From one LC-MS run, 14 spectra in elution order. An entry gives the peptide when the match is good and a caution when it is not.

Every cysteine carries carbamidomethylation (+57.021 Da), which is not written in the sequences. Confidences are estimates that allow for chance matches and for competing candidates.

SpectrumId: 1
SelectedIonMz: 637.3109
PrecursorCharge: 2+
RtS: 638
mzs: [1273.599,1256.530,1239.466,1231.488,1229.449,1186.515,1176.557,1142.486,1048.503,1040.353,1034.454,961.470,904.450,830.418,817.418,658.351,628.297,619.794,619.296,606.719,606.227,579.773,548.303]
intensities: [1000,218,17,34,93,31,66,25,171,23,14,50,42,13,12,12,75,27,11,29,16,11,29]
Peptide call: PQSGPMQSVGGTK (90%)
Fragment matches: y6+ 548.30, y9+ 904.45, y10+ 961.47, y11+ 1048.50, y12+ 1176.56, y7-H2O+ 658.35, y12-H2O++ 579.77

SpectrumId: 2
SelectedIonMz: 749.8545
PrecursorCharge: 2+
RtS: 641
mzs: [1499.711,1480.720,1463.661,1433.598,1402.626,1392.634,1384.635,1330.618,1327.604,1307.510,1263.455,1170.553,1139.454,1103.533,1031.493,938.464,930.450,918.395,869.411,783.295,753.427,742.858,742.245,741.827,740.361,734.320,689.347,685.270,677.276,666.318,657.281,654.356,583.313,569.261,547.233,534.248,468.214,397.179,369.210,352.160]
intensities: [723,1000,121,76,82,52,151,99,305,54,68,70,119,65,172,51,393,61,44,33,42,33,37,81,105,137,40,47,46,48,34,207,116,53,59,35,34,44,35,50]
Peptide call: NGPGAATPVAN(deam)GEQSK (40%)
Fragment matches: y7+ 734.32, y9+ 930.45, y10+ 1031.49, y15+ 1384.64, b5+ 397.18, b6+ 468.21, b7+ 569.26, b8+ 666.32

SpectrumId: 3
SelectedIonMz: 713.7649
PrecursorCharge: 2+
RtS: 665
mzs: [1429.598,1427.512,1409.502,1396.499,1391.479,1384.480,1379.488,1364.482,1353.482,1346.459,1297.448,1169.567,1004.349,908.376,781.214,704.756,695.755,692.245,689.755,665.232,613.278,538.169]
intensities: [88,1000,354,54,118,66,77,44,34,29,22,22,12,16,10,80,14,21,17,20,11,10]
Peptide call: QETSSIDSSYEK with an iron(III) ion in place of three protons (+52.911 Da) (unlocalised) (40%)
Fragment matches: y5+ 613.28, y6+ 781.21, parent-H2O++ 704.76

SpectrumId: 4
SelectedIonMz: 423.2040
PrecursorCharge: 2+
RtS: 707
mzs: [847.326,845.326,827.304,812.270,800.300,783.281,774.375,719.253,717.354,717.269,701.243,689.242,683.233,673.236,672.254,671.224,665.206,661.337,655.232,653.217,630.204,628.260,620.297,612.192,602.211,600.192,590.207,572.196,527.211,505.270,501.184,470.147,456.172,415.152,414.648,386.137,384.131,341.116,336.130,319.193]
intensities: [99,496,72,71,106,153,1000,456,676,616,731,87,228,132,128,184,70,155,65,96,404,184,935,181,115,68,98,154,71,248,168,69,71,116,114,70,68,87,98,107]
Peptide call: AGPDWTAK (99%)
Fragment matches: y3+ 319.19, y4+ 505.27, y5+ 620.30, y6+ 717.35, y7+ 774.38, b5+ 527.21, b6+ 628.26

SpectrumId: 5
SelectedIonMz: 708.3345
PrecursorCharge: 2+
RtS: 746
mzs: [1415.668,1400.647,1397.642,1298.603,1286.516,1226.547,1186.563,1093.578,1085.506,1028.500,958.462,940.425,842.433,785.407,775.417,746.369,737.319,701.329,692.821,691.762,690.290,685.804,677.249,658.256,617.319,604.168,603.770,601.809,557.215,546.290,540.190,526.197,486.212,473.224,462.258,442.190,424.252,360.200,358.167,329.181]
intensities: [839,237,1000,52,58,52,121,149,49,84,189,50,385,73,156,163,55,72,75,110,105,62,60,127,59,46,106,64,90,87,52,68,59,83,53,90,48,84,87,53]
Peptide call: QTTGADPQAEELR (99%)
Fragment matches: y4+ 546.29, y5+ 617.32, y7+ 842.43, y9+ 1028.50, y10+ 1085.51, y11+ 1186.56, y8-NH3+ 940.43, b5-NH3+ 442.19, b6-NH3+ 557.22, parent+ 1415.67

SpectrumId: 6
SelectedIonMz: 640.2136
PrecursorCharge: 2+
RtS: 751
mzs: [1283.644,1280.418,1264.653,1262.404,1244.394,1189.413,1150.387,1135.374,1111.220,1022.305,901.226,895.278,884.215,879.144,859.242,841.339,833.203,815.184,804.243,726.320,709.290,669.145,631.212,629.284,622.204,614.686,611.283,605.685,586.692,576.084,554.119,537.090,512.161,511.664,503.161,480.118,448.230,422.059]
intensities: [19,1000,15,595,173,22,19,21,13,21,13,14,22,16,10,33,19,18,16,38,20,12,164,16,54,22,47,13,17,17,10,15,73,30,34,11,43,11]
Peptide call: unidentified

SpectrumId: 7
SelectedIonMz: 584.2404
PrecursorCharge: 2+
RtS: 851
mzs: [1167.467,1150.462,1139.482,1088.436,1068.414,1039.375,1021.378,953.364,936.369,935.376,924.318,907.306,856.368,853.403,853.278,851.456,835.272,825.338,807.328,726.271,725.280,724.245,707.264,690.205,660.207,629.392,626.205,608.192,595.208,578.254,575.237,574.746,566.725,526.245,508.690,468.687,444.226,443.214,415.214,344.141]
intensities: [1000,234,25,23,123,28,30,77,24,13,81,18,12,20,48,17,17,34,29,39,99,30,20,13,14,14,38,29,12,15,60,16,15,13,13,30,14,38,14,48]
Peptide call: VDEVVEEAPK plus an iron(III) ion in place of three protons (+52.911 Da), site not determined (90%)
Fragment matches: y5+ 626.21, y6+ 725.28, y8+ 953.36, y9+ 1068.41, b3+ 344.14, b4+ 443.21, b6+ 724.25, b7+ 853.28, b8+ 924.32, b9+ 1021.38, y5-H2O+ 608.19, y6-H2O+ 707.26, y7-NH3+ 807.33, y8-H2O+ 935.38, y8-NH3+ 936.37, y8-NH3++ 468.69, b7-H2O+ 835.27, parent-H2O++ 575.24

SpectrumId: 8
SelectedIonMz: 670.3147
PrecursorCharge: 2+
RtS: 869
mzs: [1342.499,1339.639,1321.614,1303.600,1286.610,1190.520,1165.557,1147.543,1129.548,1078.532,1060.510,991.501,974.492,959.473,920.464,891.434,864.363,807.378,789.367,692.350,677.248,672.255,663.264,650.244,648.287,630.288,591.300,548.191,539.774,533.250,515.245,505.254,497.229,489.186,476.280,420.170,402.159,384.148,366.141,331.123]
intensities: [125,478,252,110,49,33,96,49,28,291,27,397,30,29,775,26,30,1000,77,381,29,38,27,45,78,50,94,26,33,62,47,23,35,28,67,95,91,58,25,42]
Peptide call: SSSSALDTDSTIR (99%)
Fragment matches: y4+ 476.28, y5+ 591.30, y6+ 692.35, y7+ 807.38, y8+ 920.46, y9+ 991.50, y10+ 1078.53, y10++ 539.77, y11+ 1165.56, b5+ 420.17, b6+ 533.25, b7+ 648.29, b9+ 864.36, y7-H2O+ 789.37, y9-NH3+ 974.49, y10-H2O+ 1060.51, y11-H2O+ 1147.54, b4-H2O+ 331.12, b5-H2O+ 402.16, b6-H2O+ 515.25

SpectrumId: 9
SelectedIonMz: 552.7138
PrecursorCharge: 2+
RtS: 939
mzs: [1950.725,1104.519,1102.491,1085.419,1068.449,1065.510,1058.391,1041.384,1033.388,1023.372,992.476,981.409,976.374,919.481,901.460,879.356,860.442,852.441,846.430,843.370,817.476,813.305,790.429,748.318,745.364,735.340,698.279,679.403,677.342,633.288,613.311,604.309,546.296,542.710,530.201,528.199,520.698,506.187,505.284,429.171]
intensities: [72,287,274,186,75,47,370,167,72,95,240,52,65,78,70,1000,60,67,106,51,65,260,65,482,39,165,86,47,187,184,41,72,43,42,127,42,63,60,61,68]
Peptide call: AGYDDFECK (90%)
Fragment matches: y5+ 698.28, y6+ 813.31, y7+ 976.37, y8+ 1033.39

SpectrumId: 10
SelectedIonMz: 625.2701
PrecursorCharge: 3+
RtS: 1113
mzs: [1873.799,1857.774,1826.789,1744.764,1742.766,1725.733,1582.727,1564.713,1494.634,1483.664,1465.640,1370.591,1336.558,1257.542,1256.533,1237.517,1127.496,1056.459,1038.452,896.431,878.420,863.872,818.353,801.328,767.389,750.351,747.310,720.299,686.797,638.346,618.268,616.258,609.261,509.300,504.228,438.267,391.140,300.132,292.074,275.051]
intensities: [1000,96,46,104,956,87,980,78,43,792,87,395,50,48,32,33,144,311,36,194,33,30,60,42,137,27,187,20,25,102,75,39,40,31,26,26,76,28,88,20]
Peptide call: MCVLNEACEEEAYKK (99%)
Fragment matches: y3+ 438.27, y4+ 509.30, y5+ 638.35, y6+ 767.39, y7+ 896.43, y8+ 1056.46, y9+ 1127.50, y10+ 1256.53, y11+ 1370.59, y12+ 1483.66, y13+ 1582.73, y14+ 1742.77, b2+ 292.07, b3+ 391.14, b4+ 504.23, b5+ 618.27, b6+ 747.31, b7+ 818.35, y7-H2O+ 878.42, y8-H2O+ 1038.45, y12-H2O+ 1465.64, y13-H2O+ 1564.71, y14-NH3+ 1725.73, b7-NH3+ 801.33, parent+ 1873.80, y10+ 13C 1257.54

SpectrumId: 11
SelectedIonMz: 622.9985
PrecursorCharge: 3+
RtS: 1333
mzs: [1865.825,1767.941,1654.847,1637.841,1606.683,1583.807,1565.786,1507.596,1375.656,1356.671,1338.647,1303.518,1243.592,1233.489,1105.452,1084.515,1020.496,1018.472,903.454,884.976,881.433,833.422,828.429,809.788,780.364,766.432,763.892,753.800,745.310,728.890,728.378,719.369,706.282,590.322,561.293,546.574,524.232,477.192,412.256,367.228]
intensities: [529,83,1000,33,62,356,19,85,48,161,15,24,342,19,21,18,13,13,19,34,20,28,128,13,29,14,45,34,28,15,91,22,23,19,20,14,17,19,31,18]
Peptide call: VIAGAVIPQHTYDNAVAK (90%)
Fragment matches: y8+ 881.43, y9+ 1018.47, y11+ 1243.59, y12+ 1356.67, y13++ 728.38, y14++ 763.89, y15+ 1583.81, y16+ 1654.85, y17+ 1767.94, b5+ 412.26, y12-H2O+ 1338.65, y13-H2O++ 719.37, y15-H2O+ 1565.79, y16-NH3+ 1637.84

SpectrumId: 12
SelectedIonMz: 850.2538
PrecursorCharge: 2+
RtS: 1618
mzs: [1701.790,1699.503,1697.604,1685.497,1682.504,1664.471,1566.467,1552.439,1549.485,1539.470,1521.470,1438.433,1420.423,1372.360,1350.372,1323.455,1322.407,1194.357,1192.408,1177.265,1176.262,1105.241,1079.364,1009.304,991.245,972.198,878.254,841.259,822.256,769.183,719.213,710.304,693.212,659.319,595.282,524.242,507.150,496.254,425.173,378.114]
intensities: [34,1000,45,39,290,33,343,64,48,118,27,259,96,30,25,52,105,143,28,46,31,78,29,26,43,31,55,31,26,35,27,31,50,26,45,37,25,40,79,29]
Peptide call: FYNVADDEADEDED plus an iron(III) ion in place of three protons (+52.911 Da), site not determined (90%)
Fragment matches: y3+ 378.11, y4+ 507.15, y6+ 693.21, y7+ 822.26, y9+ 1105.24, y10+ 1176.26, y13+ 1552.44, b4+ 524.24, b5+ 595.28, b6+ 710.30, b7+ 878.25, b11+ 1322.41, b13+ 1566.47, y8-H2O+ 972.20, y12-NH3+ 1372.36, b12-NH3+ 1420.42, a4+ 496.25, parent-H2O++ 841.26, parent+ 1699.50

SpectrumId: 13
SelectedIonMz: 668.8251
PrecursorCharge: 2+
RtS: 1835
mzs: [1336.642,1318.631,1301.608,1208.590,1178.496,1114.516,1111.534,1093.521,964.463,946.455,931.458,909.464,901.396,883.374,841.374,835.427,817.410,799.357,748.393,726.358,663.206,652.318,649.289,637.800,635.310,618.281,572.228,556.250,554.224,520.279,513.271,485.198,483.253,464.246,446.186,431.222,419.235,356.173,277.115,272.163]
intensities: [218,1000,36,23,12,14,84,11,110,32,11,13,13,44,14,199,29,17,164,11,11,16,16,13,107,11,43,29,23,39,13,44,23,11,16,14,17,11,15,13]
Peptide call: QPFESLDTFPR (99%)
Fragment matches: y3+ 419.24, y4+ 520.28, y5+ 635.31, y6+ 748.39, y7+ 835.43, y8+ 964.46, y9+ 1111.53, y10+ 1208.59, y5-NH3+ 618.28, y7-H2O+ 817.41, y8-H2O+ 946.46, y9-H2O+ 1093.52, b4-NH3+ 485.20, b5-NH3+ 572.23, b7-H2O+ 799.36, b8-NH3+ 901.40, parent+ 1336.64

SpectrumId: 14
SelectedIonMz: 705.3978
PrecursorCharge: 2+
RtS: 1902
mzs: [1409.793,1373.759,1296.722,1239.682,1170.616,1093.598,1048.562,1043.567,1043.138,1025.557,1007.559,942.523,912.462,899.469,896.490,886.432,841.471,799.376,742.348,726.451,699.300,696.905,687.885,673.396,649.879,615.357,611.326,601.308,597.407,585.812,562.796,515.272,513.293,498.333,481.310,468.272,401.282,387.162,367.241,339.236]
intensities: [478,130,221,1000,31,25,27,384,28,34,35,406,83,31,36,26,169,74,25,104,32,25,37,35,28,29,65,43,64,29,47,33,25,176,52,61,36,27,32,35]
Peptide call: LGPVTTDEVPIIR (99%)
Fragment matches: y3+ 401.28, y4+ 498.33, y5+ 597.41, y6+ 726.45, y7+ 841.47, y8+ 942.52, y9+ 1043.57, y11+ 1239.68, y12+ 1296.72, b4+ 367.24, b5+ 468.27, b9+ 912.46, y4-NH3+ 481.31, y9-H2O+ 1025.56, y9-H2O++ 513.29, a4+ 339.24, parent+ 1409.79

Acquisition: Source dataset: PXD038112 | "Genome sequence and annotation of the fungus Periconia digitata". Source organism: Periconia digitata. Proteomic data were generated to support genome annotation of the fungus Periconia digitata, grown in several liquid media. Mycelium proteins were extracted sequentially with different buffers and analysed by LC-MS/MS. Digestion: trypsin. MS instrument: timsTOF Pro.